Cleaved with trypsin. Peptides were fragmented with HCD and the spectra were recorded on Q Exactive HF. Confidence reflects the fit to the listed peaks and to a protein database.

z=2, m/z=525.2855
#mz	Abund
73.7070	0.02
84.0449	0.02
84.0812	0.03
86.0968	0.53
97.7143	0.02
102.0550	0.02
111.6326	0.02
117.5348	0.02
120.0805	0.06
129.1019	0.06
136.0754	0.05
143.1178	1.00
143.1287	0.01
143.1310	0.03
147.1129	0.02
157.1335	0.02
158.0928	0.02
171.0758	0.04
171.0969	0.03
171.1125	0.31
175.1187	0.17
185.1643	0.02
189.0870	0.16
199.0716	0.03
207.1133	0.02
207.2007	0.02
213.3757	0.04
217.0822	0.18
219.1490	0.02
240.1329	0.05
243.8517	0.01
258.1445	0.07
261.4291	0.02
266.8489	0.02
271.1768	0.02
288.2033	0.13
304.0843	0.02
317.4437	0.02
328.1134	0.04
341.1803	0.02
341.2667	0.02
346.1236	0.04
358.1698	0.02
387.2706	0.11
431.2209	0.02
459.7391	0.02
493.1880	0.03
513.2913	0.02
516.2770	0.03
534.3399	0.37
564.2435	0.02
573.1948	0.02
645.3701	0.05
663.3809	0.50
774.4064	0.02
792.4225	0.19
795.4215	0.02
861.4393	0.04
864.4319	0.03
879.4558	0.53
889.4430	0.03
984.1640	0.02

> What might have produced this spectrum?
  GLSEEFVLR [0.99]

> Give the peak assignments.
- 143.1178: a2
- 86.0968: immonium L/I
- 879.4558: y7
- 663.3809: y5
- 534.3399: y4
- 171.1125: b2
- 792.4225: y6
- 217.0822: SE internal
- 175.1187: y1
- 189.0870: SE-28 internal
- 288.2033: y2
- 387.2706: y3
- 258.1445: b3
- 120.0805: immonium F
- 645.3701: y5-18
- 240.1329: b3-18
- 346.1236: SEE internal
- 328.1134: SEE-18 internal
- 861.4393: y7-18
- 516.2770: precursor-18(2+)
- 199.0716: SE-18 internal
- 84.0449: immonium E-18
- 102.0550: immonium E
- 271.1768: y2-17
- 774.4064: y6-18
- 158.0928: y1-17

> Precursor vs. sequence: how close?
A theoretical m/z of 525.2849 puts the error at +1.1 ppm.

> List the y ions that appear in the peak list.
y1, y2, y3, y4, y5, y6 and y7.